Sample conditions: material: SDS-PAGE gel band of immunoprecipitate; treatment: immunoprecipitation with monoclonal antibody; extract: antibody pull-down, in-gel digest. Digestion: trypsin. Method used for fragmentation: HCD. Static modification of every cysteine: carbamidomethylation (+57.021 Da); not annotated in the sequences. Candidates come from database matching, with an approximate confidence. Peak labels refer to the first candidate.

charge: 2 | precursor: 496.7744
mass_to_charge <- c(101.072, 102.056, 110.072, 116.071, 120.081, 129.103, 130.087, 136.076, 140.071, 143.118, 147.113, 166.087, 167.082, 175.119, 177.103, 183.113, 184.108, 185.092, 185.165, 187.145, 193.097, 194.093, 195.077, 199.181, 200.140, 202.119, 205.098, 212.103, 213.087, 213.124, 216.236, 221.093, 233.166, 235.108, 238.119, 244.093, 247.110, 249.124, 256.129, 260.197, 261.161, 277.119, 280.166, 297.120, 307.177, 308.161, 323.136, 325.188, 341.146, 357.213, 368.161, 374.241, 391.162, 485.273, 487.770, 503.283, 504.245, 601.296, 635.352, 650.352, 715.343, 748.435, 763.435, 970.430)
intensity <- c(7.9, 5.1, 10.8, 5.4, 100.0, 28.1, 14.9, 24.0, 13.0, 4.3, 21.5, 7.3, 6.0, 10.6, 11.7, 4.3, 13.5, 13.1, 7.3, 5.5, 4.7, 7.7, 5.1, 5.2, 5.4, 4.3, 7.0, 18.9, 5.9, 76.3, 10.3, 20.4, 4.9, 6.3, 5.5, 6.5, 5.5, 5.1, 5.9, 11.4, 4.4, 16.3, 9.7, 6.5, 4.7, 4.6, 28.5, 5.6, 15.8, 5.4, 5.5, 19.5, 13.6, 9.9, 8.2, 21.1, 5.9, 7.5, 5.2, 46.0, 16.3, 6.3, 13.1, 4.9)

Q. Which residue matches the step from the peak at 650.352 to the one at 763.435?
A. A gap of 113.083 fits leucine or isoleucine (L/I), residue mass 113.084.

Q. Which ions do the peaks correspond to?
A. 120.08 [imm F] | 650.35 [y5] | 129.10 [y1-H2O] | 147.11 [y1] | 503.28 [y4] | 374.24 [y3] | 212.10 [b2-H2O] | 277.12 [int FE] | 715.34 [b6-H2O] | 130.09 [y1-NH3] | 391.16 [int FEN] | 763.44 [y6] | 260.20 [y2] | 485.27 [y4-H2O] | 487.77 [parent-H2O^2] | 101.07 [a1] | 601.30 [b5-H2O] | 244.09 [int EN] | 504.25 [int IFEN] | 213.09 [b2-NH3] | 325.19 [b3-H2O] | 357.21 [y3-NH3] | 249.12 [int FE-CO] | 102.06 [imm E] | 233.17 [int IF-CO] | 261.16 [int IF] | 202.12 [a2]

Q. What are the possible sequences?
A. QTIFENLK 0.99

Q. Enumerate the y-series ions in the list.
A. y1, y2, y3, y4, y5 and y6.

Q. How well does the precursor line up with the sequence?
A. By calculation the m/z is 496.7742, which means an error of +0.4 ppm.